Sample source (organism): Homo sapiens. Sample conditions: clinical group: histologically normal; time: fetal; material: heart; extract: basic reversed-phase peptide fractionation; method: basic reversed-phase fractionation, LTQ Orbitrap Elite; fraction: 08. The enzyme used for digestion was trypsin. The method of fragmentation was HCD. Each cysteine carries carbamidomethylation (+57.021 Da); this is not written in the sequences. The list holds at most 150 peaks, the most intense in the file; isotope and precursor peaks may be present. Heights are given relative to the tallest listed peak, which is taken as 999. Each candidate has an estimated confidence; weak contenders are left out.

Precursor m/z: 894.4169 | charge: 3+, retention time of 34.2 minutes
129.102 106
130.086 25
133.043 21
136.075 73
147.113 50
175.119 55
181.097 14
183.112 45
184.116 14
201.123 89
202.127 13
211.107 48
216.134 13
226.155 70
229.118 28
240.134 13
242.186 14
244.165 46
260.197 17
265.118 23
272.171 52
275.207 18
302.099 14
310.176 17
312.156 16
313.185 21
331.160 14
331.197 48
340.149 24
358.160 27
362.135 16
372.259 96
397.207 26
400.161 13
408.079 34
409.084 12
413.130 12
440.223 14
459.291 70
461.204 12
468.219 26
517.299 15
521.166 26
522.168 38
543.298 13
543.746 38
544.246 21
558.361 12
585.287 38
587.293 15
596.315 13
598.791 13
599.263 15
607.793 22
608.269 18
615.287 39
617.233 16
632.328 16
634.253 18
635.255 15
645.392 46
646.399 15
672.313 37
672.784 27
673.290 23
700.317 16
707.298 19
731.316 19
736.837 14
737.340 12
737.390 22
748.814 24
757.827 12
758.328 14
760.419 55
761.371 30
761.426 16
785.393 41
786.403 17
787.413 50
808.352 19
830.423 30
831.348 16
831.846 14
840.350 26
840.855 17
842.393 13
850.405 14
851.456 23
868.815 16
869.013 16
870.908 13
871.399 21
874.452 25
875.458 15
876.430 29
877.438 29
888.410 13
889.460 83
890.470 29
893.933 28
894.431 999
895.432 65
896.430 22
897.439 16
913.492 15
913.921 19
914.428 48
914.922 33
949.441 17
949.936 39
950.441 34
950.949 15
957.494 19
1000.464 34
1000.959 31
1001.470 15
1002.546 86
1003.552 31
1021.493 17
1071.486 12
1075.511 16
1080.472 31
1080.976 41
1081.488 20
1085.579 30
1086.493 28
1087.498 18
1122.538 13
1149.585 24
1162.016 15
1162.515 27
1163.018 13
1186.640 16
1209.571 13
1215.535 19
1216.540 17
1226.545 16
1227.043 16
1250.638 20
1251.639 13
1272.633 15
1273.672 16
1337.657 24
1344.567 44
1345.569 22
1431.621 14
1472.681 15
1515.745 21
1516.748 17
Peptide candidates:
1) SKDHFGLEGDEESTM[+15.9949]LEDSVSPKK (prob. 0.99)
Calculated mass: 2680.2174 Da
Error: +4.3 ppm
Bonds covered: 21 of 23
Protein match: Talin-1 (TLN1, Q9Y490)
Position in protein: 405-428
Order not fixed by the main ion series: S1-K2, G9-D10
Identified fragments: y_1 = 147.113, y_2 = 275.207, y_3 = 372.259, y_4 = 459.291, y_5 = 558.361, y_6 = 645.392, y_7 = 760.419, y_8 = 889.460, y_9 = 1002.546, y_10 = 1149.585, y_11 = 1250.638, y_12 = 1337.657, b_2 = 216.134, b_3 = 331.160, b_4 = 468.219, b_5 = 615.287, b_6 = 672.313, b_7 = 785.393, b_8 = 914.428, b_10 = 1086.493, b_10++ = 543.746, b_11 = 1215.535, b_11++ = 608.269, b_12 = 1344.567, b_12++ = 672.784, b_15++ = 840.350, y_1-H2O = 129.102, y_1-NH3 = 130.086, y_10-CH4SO = 1085.579, b_11-H2O++ = 599.263, b_13-H2O++ = 707.298, b_14-H2O++ = 757.827, b_15-H2O++ = 831.348, a_4 = 440.223, a_5 = 587.293, precursor-H2O+++ = 888.410, internal EGD = 302.099, internal SPK = 313.185, internal LED-H2O = 340.149, internal LED = 358.160, internal DHF = 400.161, b_10++ iso1 = 544.246, y_6 iso1 = 646.399, b_12++ iso1 = 673.290, b_14-H2O++ iso1 = 758.328, y_7 iso1 = 761.426, b_7 iso1 = 786.403, b_15-H2O++ iso1 = 831.846, b_15++ iso1 = 840.855, y_8 iso1 = 890.470, y_9 iso1 = 1003.552, b_10 iso1 = 1087.498, b_11 iso1 = 1216.540, y_11 iso1 = 1251.639, b_12 iso1 = 1345.569